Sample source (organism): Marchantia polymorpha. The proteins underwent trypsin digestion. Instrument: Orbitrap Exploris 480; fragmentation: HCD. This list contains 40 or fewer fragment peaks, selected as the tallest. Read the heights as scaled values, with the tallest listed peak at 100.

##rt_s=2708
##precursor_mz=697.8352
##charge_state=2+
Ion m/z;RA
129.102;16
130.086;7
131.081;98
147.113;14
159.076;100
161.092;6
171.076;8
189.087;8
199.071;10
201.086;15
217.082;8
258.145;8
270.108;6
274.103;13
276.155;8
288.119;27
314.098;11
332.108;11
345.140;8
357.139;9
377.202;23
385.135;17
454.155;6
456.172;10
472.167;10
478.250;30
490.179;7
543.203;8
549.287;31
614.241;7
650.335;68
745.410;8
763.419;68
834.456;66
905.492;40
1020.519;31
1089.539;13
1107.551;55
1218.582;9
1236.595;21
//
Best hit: SAESDAALTATTEK
Confidence in the match: very strong, 99%
Modifications: none
Chemical formula: C56H95N15O26
Monoisotopic mass: 1393.6573 Da
Error: -1.0 ppm
Share of listed intensity explained: 95%
Bond coverage: 12 of 13
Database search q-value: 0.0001
Measured neutral mass: 1393.656 Da
Order not fixed by the main ion series: S1-A2
Identified fragments:
y1-18: 129.10
y1-17: 130.09
a2: 131.08
y1: 147.11
b2: 159.08
int(ES-28): 189.09
int(ES-18): 199.07
int(AE): 201.09
int(ES): 217.08
y2-18: 258.15
b3-18: 270.11
int(SDA): 274.10
y2: 276.16
b3: 288.12
int(ESD-18): 314.10
int(ESD): 332.11
int(SDAA): 345.14
b4-18: 357.14
y3: 377.20
b5-18: 472.17
y4: 478.25
b5: 490.18
b6-18: 543.20
y5: 549.29
b7-18: 614.24
y6: 650.34
y7-18: 745.41
y7: 763.42
y8: 834.46
y9: 905.49
y10: 1020.52
y11-18: 1089.54
y11: 1107.55
y12-18: 1218.58
y12: 1236.60